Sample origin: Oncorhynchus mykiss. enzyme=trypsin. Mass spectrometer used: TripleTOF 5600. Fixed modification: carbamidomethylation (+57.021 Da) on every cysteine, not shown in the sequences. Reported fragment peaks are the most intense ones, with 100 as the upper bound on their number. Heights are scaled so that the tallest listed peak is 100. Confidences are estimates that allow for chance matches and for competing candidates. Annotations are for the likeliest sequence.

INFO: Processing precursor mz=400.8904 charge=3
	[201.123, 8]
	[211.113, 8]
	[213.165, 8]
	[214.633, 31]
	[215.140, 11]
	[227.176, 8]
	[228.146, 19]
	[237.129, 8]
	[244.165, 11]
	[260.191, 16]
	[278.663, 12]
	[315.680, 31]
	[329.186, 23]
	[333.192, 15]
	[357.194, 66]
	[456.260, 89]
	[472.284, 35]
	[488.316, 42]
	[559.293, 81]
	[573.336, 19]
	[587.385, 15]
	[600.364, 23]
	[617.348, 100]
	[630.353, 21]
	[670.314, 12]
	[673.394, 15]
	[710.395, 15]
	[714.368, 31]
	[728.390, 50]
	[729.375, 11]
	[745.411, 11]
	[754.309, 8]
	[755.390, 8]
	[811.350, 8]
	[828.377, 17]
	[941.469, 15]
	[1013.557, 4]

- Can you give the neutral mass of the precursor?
  1199.649 Da [(m/z − 1.00728) × 3].

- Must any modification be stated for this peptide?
  No, none.

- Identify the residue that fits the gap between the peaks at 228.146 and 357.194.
  Between the peaks lies a gap of 129.048, matching glutamate (E), for which the residue mass is 129.043.

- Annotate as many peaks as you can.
  488.316 y4, 617.348 y5 +E, 745.411 y6 +Q, 228.146 b2 +AR, 357.194 b3 +E, 456.260 b4 +V, 828.377 b7 +QED, 941.469 b8 +L, 728.390 y6-NH3, 811.350 b7-NH3, 227.176 internal LL

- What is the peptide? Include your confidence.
  AREVQEDLLK
Probability correct: 99%
Could also be: nothing close

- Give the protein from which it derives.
  Ezrin a (A0A8K9UGX6), residues 449 to 458 (shared; other genes: 1).

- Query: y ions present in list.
  y4, y5 and y6.

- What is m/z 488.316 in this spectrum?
  Identity of m/z 488.316: y4 - the last 4 residues (DLLK), charge 1+.

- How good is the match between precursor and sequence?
  -1.4 ppm, based on a calculated m/z of 400.8909.